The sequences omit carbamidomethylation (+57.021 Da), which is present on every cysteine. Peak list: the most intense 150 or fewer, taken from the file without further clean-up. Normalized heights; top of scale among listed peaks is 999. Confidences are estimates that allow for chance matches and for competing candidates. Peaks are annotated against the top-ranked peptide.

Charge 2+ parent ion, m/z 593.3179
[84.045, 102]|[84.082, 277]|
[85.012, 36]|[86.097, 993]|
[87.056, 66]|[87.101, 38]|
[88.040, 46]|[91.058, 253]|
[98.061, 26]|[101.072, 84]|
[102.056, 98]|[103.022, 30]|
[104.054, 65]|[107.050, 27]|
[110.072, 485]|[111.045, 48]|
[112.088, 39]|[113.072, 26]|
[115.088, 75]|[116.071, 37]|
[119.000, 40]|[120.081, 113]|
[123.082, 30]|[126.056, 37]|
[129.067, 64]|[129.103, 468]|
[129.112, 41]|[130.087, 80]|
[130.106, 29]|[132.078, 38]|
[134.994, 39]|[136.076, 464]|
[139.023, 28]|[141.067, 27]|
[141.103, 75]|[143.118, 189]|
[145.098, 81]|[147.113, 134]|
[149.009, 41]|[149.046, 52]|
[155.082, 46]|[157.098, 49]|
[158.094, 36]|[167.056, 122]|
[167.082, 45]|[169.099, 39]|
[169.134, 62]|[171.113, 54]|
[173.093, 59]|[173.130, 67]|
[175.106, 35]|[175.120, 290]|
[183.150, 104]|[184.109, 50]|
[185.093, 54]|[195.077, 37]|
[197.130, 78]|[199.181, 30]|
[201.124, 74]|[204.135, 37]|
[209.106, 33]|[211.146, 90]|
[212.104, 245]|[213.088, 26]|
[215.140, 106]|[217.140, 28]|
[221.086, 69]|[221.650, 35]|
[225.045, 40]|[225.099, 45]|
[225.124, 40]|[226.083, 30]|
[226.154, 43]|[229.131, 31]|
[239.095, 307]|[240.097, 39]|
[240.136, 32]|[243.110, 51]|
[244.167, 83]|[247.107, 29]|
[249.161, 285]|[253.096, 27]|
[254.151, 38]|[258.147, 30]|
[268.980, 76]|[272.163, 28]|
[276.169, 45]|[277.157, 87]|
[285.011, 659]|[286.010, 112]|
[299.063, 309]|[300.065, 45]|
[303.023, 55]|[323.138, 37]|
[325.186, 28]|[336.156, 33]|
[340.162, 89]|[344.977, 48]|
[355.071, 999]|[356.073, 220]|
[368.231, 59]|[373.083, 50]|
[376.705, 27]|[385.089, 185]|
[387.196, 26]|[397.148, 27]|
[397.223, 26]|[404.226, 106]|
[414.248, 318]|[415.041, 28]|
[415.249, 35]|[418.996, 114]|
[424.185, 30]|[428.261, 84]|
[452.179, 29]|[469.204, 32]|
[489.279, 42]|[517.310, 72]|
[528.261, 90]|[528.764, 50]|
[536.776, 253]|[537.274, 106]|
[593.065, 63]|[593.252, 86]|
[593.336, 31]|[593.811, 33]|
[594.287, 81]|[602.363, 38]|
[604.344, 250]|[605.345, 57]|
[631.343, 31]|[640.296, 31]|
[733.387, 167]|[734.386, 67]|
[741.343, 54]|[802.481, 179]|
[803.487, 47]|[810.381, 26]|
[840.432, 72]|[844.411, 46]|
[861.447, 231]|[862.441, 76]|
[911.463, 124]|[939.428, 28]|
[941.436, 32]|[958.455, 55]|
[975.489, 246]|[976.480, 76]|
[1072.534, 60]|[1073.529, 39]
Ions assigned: 84.045 (imm. E-H2O), 86.097 (imm. L/I), 87.056 (imm. N), 87.101 (imm. L/I isotope), 101.072 (imm. Q), 102.056 (imm. E), 112.088 (imm. R-NH3), 158.094 (y1-NH3+), 175.120 (y1+), 183.150 (a2+), 211.146 (b2+), 276.169 (y2+), 325.186 (b3+), 340.162 (PNQ internal), 387.196 (y3-NH3+), 404.226 (y3+), 469.204 (PNQE internal), 517.310 (y4+), 528.261 (y9-NH3++), 528.764 (y9-NH3++ isotope), 536.776 (y9++), 537.274 (y9++ isotope), 604.344 (y5+), 605.345 (y5+ isotope), 733.387 (y6+), 734.386 (y6+ isotope), 844.411 (y7-NH3+), 861.447 (y7+), 958.455 (y8-NH3+), 975.489 (y8+), 1072.534 (y9+), 1073.529 (y9+ isotope)
Peptide candidates: {"IPNQESIQTR": "99%"}
Mods: none
Formula: C49H84N16O18
Theoretical neutral mass: 1184.6149 Da
Bond coverage: 9 of 9
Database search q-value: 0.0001
Protein's organism: Kuenenia stuttgartiensis

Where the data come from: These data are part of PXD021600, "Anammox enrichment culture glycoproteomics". The study's record names Candidatus Kuenenia stuttgartensis and Candidatus Brocadia sapporoensis. Recorded for this sample: material: enrichment culture biomass. Protease: trypsin. Tandem mass spectra were obtained on Q Exactive by means of HCD fragmentation.